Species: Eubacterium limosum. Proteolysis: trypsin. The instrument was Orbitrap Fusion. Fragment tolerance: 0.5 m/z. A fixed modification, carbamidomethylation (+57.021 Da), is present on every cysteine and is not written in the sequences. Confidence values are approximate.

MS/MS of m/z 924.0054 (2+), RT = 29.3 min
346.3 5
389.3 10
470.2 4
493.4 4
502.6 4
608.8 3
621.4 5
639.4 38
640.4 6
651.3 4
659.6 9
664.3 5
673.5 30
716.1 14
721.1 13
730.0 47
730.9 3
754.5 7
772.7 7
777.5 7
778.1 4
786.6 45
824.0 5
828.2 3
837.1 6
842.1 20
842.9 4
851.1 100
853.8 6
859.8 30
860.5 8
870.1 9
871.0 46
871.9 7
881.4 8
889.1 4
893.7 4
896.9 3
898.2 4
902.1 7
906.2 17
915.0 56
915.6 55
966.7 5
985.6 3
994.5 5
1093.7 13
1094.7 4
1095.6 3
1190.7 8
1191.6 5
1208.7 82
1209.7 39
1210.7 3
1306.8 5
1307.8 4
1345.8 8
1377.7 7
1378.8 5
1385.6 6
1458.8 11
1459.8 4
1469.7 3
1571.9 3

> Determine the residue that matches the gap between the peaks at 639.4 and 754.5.
The gap equals 115.1 and corresponds to aspartate (D), which has a residue mass of 115.0.

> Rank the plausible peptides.
EALRPANEIVDHLLEK
Match probability: 99%

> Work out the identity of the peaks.
  389.3 y3
  470.2 b4
  639.4 y5
  640.4 y5 M+1
  673.5 b12^2
  721.1 b13-H2O^2
  730.0 b13^2
  754.5 y6
  786.6 b14^2
  824.0 y14^2
  842.1 b15-H2O^2
  851.1 b15^2
  859.8 y15^2
  881.4 b8
  915.0 p-H2O^2
  994.5 b9
  1093.7 b10
  1094.7 b10 M+1
  1190.7 b11-H2O
  1208.7 b11
  1209.7 y10
  1210.7 y10 M+1
  1345.8 b12
  1377.7 y12
  1378.8 y12 M+1
  1458.8 b13
  1459.8 b13 M+1
  1571.9 b14

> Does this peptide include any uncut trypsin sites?
Missed sites: 0.

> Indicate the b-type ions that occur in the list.
b4, b8, b9, b10, b11, b12, b13, b14 and b15.